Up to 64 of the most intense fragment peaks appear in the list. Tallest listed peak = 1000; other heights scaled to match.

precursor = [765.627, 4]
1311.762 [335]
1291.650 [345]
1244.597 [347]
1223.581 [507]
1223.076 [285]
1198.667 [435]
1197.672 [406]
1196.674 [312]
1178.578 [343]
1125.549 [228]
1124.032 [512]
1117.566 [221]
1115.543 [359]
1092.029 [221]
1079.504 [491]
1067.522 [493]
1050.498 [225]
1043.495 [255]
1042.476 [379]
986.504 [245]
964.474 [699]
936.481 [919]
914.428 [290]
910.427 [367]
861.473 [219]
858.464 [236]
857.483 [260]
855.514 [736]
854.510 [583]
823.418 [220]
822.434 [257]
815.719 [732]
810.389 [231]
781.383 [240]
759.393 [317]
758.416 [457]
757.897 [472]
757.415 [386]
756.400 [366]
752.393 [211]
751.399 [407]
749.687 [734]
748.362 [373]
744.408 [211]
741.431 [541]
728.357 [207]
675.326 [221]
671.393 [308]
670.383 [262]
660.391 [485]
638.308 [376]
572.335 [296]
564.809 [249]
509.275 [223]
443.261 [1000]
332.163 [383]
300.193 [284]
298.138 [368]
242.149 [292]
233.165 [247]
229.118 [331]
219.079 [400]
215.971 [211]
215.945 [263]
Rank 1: SLVESVPTPSM[Oxidation]NKESNVEEEVWHFLR 0.90
Modified residues: oxidation on M11
Elemental formula: C134H207N35O45S
Intensity explained: 22%
Cleavages seen: 9 of 25
Observed mass: 3058.479 Da
Assigned peaks:
1311.762 [335] = n/a
1291.650 [345] = n/a
1244.597 [347] = y9
1223.581 [507] = y20²⁺+i
1223.076 [285] = y20²⁺
1198.667 [435] = n/a
1197.672 [406] = n/a
1196.674 [312] = n/a
1178.578 [343] = n/a
1125.549 [228] = n/a
1124.032 [512] = y18²⁺
1117.566 [221] = n/a
1115.543 [359] = y8
1092.029 [221] = y18-CH4SO²⁺
1079.504 [491] = n/a
1067.522 [493] = n/a
1050.498 [225] = n/a
1043.495 [255] = n/a
1042.476 [379] = n/a
986.504 [245] = y7
964.474 [699] = n/a
936.481 [919] = n/a
914.428 [290] = n/a
910.427 [367] = n/a
861.473 [219] = n/a
858.464 [236] = n/a
857.483 [260] = y6
855.514 [736] = n/a
854.510 [583] = n/a
823.418 [220] = n/a
822.434 [257] = n/a
815.719 [732] = y20³⁺
810.389 [231] = n/a
781.383 [240] = n/a
759.393 [317] = n/a
758.416 [457] = y5
757.897 [472] = n/a
757.415 [386] = n/a
756.400 [366] = n/a
752.393 [211] = n/a
751.399 [407] = n/a
749.687 [734] = y18³⁺
748.362 [373] = n/a
744.408 [211] = n/a
741.431 [541] = n/a
728.357 [207] = n/a
675.326 [221] = n/a
671.393 [308] = n/a
670.383 [262] = n/a
660.391 [485] = n/a
638.308 [376] = n/a
572.335 [296] = y4
564.809 [249] = n/a
509.275 [223] = n/a
443.261 [1000] = n/a
332.163 [383] = n/a
300.193 [284] = b3
298.138 [368] = n/a
242.149 [292] = n/a
233.165 [247] = n/a
229.118 [331] = n/a
219.079 [400] = n/a
215.971 [211] = n/a
215.945 [263] = n/a

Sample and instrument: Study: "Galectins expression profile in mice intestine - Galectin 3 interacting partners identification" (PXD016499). Sample: Mus musculus. Recorded for this sample: strain: C57BL/6; material: jejunum enterocytes. Proteins were subjected to digestion with trypsin. Precursors were fragmented using HCD.